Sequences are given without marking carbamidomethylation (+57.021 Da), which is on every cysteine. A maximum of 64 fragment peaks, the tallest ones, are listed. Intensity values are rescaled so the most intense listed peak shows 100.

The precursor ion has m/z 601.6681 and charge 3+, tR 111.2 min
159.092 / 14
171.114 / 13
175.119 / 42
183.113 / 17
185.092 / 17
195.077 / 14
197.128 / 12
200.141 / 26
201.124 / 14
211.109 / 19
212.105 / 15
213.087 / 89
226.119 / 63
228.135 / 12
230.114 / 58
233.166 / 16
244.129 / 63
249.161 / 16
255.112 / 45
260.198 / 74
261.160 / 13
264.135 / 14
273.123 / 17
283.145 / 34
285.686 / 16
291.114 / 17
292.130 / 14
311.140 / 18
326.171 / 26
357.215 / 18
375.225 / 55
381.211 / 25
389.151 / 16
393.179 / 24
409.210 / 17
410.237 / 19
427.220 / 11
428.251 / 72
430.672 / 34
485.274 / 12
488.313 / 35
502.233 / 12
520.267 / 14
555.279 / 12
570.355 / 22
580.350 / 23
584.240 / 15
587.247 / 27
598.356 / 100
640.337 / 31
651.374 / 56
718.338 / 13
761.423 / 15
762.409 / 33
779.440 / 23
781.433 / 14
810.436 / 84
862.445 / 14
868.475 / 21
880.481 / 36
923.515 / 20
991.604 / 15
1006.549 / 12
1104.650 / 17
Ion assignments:
| m/z | ion |
|---|---|
| 260.20 | y2 |
| 375.23 | y3 |
| 488.31 | y4 |
| 651.37 | y5 |
| 779.44 | y6 |
| 880.48 | y7 |
| 171.11 | b2 |
| 428.25 | b4 |
| 485.27 | b5 |
| 598.36 | b6 |
| 810.44 | b8 |
| 923.52 | b9 |
| 357.22 | y3-18 |
| 761.42 | y6-18 |
| 762.41 | y6-17 |
| 381.21 | y6-18^2 |
| 410.24 | b4-18 |
| 580.35 | b6-18 |
| 185.09 | internal-PD-28 |
| 212.11 | internal-TQ-18 |
| 213.09 | internal-PD |
| 230.11 | internal-TQ |
| 244.13 | internal-DK |
| 264.14 | internal-QY-28 |
| 292.13 | internal-QY |
| 326.17 | internal-LPD |
| 393.18 | internal-TQY |
| 427.22 | internal-PDLT |
| 555.28 | internal-PDLTQ |
Best candidate: GLKEGLPDLTQYLDKL
Probability: 99%
Molecular formula: C82H135N19O26
Calculated monoisotopic mass: 1801.9826 Da
Backbone bonds with an ion: 11 of 15
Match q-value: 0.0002
Precursor neutral mass: 1801.982 Da
Order taken from the database: G1-L2, K3-E4, P7-D8, K15-L16

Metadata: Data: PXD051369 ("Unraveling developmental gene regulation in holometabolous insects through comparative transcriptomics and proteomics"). Source species: Bombyx mori. The sample: material: whole animal; time: egg, freshly laid (white); stage: egg. Proteins were cut into peptides with trypsin. The fragmentation method was HCD, and the measurements were made on Orbitrap Exploris 480.